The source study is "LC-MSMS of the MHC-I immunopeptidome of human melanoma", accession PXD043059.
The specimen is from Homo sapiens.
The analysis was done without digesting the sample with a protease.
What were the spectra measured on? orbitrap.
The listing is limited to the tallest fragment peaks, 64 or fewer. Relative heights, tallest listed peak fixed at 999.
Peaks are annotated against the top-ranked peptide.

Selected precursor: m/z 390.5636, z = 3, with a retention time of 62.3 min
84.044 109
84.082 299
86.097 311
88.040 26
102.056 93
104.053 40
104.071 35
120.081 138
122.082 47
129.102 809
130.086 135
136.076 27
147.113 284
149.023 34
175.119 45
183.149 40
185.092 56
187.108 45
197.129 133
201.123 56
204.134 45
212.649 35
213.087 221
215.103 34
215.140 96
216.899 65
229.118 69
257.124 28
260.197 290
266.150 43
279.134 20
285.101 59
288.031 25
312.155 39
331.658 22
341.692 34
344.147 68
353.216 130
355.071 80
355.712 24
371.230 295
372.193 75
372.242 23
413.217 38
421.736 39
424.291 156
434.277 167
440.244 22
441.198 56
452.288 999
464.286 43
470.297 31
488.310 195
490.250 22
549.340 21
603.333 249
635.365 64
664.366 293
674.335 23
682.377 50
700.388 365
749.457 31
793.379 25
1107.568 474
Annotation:
  84.044 Imm-E-H2O
  84.082 Imm-K-NH3
  86.097 Imm-L/I
  88.040 Imm-D
  102.056 a(1)
  129.102 y(1)-H2O
  130.086 y(1)-NH3
  147.113 y(1)
  185.092 internal-PD-CO
  187.108 internal-DV-CO
  197.129 internal-VP
  201.123 internal-VE-CO
  213.087 internal-PD
  215.103 internal-DV
  215.140 a(2)
  229.118 internal-VE
  260.197 y(2)
  312.155 internal-VPD
  341.692 b(6)++
  344.147 internal-DVE
  353.216 b(3)-H2O
  371.230 b(3)
  441.198 internal-PDVE
  452.288 b(4)-H2O
  470.297 b(4)
  488.310 y(4)
  549.340 b(5)-H2O
  603.333 y(5)
  664.366 b(6)-H2O
  682.377 b(6)
  700.388 y(6)
Best match: EIKVPDVELK 99%
Formula: C53H92N12O17
Calculated monoisotopic mass: 1168.6703 Da
Precursor mass error: -1.2 ppm
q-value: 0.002
Protein: Neuroblast differentiation-associated protein AHNAK (AHNAK, Q09666)
Position in protein: 846-855
Protein's organism: Homo sapiens
Measured neutral mass: 1168.669 Da
Residues the ladder does not order: E1-K3, V7-E8